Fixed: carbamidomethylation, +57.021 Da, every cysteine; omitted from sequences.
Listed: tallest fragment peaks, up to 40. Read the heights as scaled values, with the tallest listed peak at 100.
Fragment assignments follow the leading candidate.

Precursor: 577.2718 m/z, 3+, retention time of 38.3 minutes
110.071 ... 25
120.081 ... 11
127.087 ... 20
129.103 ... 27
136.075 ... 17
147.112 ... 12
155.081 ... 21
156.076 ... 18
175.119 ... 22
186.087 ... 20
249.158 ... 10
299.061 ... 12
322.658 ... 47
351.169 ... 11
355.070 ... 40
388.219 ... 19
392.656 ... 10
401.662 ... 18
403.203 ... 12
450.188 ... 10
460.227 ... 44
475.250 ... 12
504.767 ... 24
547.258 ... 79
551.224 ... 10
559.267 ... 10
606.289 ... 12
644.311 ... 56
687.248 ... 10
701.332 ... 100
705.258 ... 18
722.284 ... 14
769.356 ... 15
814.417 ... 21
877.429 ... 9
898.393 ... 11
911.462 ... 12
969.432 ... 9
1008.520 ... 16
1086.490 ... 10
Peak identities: immonium H 110.071, internal GP-28 127.087, internal GP 155.081, y_1 175.119, y_7^2 322.658, y_8^2 351.169, b_8-17^2 401.662, y_4 403.203, b_9-17^2 450.188, y_5 460.227, y_11^2 504.767, y_6 547.258, internal PDNHS 551.224, y_7 644.311, y_8 701.332, b_7-17 705.258, b_7 722.284, y_9 814.417, y_10 911.462, y_11 1008.520, b_11 1086.490
Likeliest peptide: NGPDNHSPPLGPSGGNGR
Posterior probability: 99%
Elemental formula: C70H108N26O26 | Monoisotopic mass: 1728.7928 Da | Cleavages seen: 9 of 17 | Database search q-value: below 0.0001 | Taxon: Mus musculus | Precursor neutral mass: 1728.794 Da | Order not shown by the fragments: N1-S7, G15-G17
Apparently also in the isolation window: ANAEYMSPSGK [z=2] - y_1 147.112, b_2 186.087, y_4 388.219, y_5 475.250, y_6 606.289, y_7 769.356, y_8 898.393, y_9 969.432

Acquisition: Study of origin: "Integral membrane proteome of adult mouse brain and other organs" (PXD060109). Species of origin: Mus musculus. Sample details: genotype: wild type; material: kidney; extract: integral membrane fraction (carbonate-extracted); time: adult. Proteins were cut into peptides with trypsin.